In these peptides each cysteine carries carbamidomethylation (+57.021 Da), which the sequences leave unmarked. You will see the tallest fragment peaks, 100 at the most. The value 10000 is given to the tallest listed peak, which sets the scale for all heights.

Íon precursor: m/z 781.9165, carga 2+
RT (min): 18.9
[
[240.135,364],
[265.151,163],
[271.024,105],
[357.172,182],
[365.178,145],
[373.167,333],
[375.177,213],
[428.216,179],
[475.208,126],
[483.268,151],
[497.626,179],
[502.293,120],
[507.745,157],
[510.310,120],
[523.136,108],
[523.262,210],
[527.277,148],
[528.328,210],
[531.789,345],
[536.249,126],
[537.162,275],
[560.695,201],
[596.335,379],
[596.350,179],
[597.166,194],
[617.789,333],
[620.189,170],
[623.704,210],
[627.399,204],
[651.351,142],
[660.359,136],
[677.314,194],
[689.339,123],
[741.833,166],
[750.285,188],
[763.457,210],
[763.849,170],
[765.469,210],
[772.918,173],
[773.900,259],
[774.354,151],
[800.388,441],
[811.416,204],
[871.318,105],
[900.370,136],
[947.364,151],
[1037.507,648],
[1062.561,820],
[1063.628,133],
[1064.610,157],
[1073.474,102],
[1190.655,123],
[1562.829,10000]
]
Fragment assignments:
- y7, 763.457
- y9++ +SD, 483.268
- y10 +P, 1062.561
- y10++, 531.789
- y11 +K, 1190.655
- y12++ +E, 660.359
- b3 +DKE, 373.167
- b7, 800.388
- y5-NH3, 510.310
- y12-H2O++, 651.351
- precursor-H2O++, 772.918
- precursor, 1562.829
Rank 1: DKEKPSDHVPVVGR, 90%
Modifications: none; Chemical formula: C67H111N21O22; Monoisotopic mass: 1561.8213 Da; Error: -1.8 ppm; Bond coverage: 5 of 13; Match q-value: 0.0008; Protein's organism: Caulobacter vibrioides; Neutral mass: 1561.818 Da; Stretches of unproven order: D1-K2, S6-D7, H8-R14

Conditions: The biological material was derived from Caulobacter vibrioides NA1000. The sample: strain: NA1000; material: whole cells. Enzymatic digestion was performed using trypsin. Mass spectrometer used: timsTOF Pro.